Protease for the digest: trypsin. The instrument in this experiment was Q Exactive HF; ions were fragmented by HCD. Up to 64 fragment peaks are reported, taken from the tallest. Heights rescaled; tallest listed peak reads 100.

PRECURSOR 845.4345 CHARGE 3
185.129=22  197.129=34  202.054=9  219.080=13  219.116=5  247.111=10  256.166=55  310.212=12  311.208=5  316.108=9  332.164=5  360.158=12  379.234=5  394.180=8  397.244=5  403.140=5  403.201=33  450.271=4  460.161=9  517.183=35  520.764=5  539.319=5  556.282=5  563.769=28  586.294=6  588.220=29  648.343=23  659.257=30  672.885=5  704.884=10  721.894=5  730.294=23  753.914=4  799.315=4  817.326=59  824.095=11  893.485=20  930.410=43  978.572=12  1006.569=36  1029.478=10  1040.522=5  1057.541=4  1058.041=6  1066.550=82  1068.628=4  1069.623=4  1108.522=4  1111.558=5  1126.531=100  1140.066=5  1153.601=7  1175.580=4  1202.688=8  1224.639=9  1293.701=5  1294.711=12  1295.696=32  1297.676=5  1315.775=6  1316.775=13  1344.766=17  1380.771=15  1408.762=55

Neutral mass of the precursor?
The calculation (m/z − 1.00728) × 3 returns 2533.282 Da.

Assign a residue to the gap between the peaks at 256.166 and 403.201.
The interval measures 147.035 and matches methionine (M) with oxidation, residue mass 147.035.

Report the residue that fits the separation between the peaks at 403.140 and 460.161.
A gap of 57.021 fits glycine (G), residue mass 57.021.

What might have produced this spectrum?
ALAM[+15.9949]PTSRPPSIGIPVISAAAGGSC[+57.0215]H
Probability: 99%

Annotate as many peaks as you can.
m/z 316.108: y2
m/z 403.140: y3
m/z 460.161: y4
m/z 517.183: y5
m/z 588.220: y6
m/z 659.257: y7
m/z 730.294: y8
m/z 817.326: y9
m/z 930.410: y10
m/z 1029.478: y11
m/z 1126.531: y12
m/z 563.769: y12^2
m/z 1066.550: y22^2
m/z 1140.066: y23^2
m/z 1175.580: y24^2
m/z 185.129: b2
m/z 256.166: b3
m/z 403.201: b4
m/z 648.343: b13^2
m/z 1408.762: b14
m/z 704.884: b14^2
m/z 799.315: y9-18
m/z 1108.522: y12-18
m/z 1057.541: y22-18^2
m/z 1058.041: y22-17^2
m/z 1344.766: b14-64
m/z 1380.771: a14
m/z 824.095: prec-64^3
m/z 197.129: PV internal
m/z 219.080: AM[+15.9949] internal
m/z 310.212: IPV internal
m/z 332.164: LAM[+15.9949] internal
m/z 397.244: PVIS internal
m/z 539.319: PVISAA internal

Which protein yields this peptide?
Hydrogenase expression/formation protein HoxO (hoxO, P31910), residues 136 to 161.

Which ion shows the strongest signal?
m/z: 1126.531 | Ion: y12 | Description: the last 12 residues (PVISAAAGGSCH), charge 1+

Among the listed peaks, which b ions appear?
b2, b3, b4, b13 and b14.

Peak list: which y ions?
y2, y3, y4, y5, y6, y7, y8, y9, y10, y11, y12, y22, y23 and y24.